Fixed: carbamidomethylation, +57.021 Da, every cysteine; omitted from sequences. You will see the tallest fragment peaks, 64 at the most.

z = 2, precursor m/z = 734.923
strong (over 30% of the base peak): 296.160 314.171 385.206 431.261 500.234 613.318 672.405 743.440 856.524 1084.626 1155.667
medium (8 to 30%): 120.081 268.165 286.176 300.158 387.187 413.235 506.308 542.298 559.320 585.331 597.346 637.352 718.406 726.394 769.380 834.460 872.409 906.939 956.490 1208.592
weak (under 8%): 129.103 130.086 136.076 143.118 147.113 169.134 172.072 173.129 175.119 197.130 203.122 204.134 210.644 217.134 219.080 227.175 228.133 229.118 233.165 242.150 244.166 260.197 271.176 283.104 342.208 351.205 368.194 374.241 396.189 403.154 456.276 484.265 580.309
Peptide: (+42.01)-ASIADLLALQGNIK - 0.99
Modifications: acetylation on the N-terminus
Molecular formula: C65H113N17O21
Intensity explained: 74%
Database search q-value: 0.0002
Residues whose order the peaks leave open: A1-I3
Marked peaks:
m/z 147.113: y1
m/z 260.197: y2
m/z 374.241: y3
m/z 431.261: y4
m/z 559.320: y5
m/z 672.405: y6
m/z 743.440: y7
m/z 856.524: y8
m/z 1084.626: y10
m/z 1155.667: y11
m/z 314.171: b3
m/z 385.206: b4
m/z 500.234: b5
m/z 613.318: b6
m/z 726.394: b7
m/z 129.103: y1-H2O
m/z 130.086: y1-NH3
m/z 542.298: y5-NH3
m/z 296.160: b3-H2O
m/z 286.176: a3
m/z 172.072: int. GN
m/z 227.175: int. LL
m/z 228.133: int. NI
m/z 229.118: int. DL
m/z 242.150: int. LQ
m/z 387.187: int. SIAD
m/z 413.235: int. IADL

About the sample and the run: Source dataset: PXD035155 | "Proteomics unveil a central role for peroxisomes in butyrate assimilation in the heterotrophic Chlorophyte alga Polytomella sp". The sample material stems from Polytomella sp. SAG 198.80. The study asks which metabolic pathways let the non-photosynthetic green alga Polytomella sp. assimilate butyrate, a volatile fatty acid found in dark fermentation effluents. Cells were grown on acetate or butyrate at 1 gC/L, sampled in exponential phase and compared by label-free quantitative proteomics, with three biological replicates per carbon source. Recorded for this sample: strain: SAG 198.80; material: cells; medium: HBP medium with butyrate (1 gC/L); time: exponential growth phase. The protein sample was treated with trypsin for digestion. The instrument used was Q Exactive HF.